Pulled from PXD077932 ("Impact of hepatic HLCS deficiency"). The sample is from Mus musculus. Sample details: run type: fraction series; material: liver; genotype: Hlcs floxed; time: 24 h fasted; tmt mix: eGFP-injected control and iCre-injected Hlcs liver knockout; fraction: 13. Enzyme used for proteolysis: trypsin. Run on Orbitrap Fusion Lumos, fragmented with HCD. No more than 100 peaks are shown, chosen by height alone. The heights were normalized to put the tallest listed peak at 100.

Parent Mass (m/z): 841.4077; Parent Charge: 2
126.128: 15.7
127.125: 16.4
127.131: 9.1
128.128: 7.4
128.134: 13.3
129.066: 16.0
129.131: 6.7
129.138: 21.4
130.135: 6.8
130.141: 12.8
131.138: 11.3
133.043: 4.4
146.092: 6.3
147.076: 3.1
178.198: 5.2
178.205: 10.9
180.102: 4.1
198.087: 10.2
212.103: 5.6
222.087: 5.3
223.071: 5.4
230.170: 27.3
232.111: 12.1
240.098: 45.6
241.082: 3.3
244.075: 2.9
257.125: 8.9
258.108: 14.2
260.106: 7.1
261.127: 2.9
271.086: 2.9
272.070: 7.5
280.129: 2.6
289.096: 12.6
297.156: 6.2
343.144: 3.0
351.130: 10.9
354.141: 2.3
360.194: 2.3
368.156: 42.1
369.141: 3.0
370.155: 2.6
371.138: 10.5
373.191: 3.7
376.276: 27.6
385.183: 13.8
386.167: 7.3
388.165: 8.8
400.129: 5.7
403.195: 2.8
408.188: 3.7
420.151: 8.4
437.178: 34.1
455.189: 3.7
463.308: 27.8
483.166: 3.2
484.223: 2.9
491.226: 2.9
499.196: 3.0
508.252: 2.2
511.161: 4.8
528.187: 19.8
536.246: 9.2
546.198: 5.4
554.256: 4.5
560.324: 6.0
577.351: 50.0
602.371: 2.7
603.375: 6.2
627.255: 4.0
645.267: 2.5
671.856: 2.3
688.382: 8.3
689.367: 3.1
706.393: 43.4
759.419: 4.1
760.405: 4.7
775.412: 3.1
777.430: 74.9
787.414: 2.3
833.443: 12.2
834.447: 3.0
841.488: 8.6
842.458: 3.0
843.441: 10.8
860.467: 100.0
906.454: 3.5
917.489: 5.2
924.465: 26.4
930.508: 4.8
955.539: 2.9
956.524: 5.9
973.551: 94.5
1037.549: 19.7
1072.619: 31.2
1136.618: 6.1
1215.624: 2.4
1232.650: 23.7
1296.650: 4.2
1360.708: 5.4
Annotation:
126.128  reporter ion
127.125  reporter ion
127.131  reporter ion
128.128  reporter ion
128.134  reporter ion
129.131  reporter ion
129.138  reporter ion
130.135  reporter ion
130.141  reporter ion
131.138  reporter ion
133.043  immonium C(cam)
230.170  whole tag
232.111  int. C[Carbamidomethyl]V-CO
240.098  b2-H2O
241.082  b2-NH3
257.125  int. QQ
258.108  b2
260.106  int. C[Carbamidomethyl]V
261.127  int. IM[Oxidation]
289.096  int. QC[Carbamidomethyl]
360.194  int. VIM[Oxidation]
368.156  b3-H2O
369.141  b3-NH3
373.191  int. C[Carbamidomethyl]VI
376.276  y1
386.167  b3
388.165  int. QC[Carbamidomethyl]V
463.308  y2
528.187  b4-H2O
546.198  b4
560.324  y3-NH3
577.351  y3
627.255  b5-H2O
645.267  b5
688.382  y4-H2O
689.367  y4-NH3
706.393  y4
759.419  y5-H2O
760.405  y5-NH3
777.430  y5
860.467  y6-CH4SO
906.454  y6-H2O
924.465  y6
973.551  y7-CH4SO
1037.549  y7
1072.619  y8-CH4SO
1136.618  y8
1232.650  y9-CH4SO
1296.650  y9
1360.708  y10-CH4SO
ID: EQQC[Carbamidomethyl]VIM[Oxidation]AENSK[TMT6plex] - 99%
Modifications: carbamidomethylation on C4, oxidation on M7 and a TMT 6/10/11-plex tag on K12; Elemental formula: C65[13C]4H117N18[15N]O25S2; Calculated monoisotopic mass: 1680.8014 Da; Error: -0.3 ppm; Matched intensity: 75%; Bond coverage: 10 of 11; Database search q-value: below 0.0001; Protein: Plasminogen (Plg, P20918); Position in protein: 70-81